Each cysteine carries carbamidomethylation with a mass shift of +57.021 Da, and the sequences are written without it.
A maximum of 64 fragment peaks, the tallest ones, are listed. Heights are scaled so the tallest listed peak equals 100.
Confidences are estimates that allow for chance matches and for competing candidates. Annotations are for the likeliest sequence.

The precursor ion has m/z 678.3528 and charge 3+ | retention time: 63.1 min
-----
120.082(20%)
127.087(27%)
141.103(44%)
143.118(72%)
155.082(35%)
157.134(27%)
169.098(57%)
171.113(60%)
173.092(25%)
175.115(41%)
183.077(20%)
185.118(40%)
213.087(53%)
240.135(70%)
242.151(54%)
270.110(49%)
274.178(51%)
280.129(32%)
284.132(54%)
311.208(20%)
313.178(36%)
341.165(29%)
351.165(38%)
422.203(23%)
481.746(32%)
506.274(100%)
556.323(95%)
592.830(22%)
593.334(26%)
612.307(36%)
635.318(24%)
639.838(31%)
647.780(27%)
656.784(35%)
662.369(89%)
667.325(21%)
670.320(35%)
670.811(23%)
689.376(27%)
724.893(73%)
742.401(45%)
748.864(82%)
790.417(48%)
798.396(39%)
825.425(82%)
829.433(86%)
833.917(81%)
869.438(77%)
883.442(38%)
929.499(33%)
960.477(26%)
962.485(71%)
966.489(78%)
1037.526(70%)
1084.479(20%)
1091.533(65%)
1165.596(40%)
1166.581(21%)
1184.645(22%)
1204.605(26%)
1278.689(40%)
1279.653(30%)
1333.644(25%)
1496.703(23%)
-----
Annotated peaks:
m/z 556.323: y(5)
m/z 742.401: y(6) +W
m/z 829.433: y(7) +S
m/z 966.489: y(8) +H
m/z 1037.526: y(9) +A
m/z 1165.596: y(10) +Q
m/z 1278.689: y(11) +L
m/z 639.838: y(11)++
m/z 689.376: y(12)++ +V
m/z 724.893: y(13)++ +A
m/z 790.417: y(14)++ +M
m/z 883.442: y(16)++ +DA
m/z 960.477: y(18)++ +GP
m/z 171.113: b(2) +IG
m/z 1204.605: b(12)
m/z 143.118: a(2)
m/z 270.110: internal GPD
Best candidate: IGPDAMAVLQAHSWPGNLR
P(correct): 99%
Mods: none
Intensity explained: 32%
Organism: Brucella abortus
Stretches of unproven order: D4-A5, P15-R19
Likely interfering peptide: EAPAAVYELEHYGVPFSR [z=3] - y(4) 506.274, y(7) 825.425, y(8) 962.485, y(9) 1091.533

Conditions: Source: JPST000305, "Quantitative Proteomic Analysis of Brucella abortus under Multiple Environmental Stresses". The biological material was derived from Brucella abortus. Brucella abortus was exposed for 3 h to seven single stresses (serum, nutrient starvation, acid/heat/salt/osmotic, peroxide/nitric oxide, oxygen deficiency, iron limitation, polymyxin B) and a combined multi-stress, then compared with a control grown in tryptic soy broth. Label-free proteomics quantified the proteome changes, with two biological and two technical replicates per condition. Conditions of this sample: strain: 104-M; material: cells. Digestion: trypsin. Acquisition instrument: Q Exactive.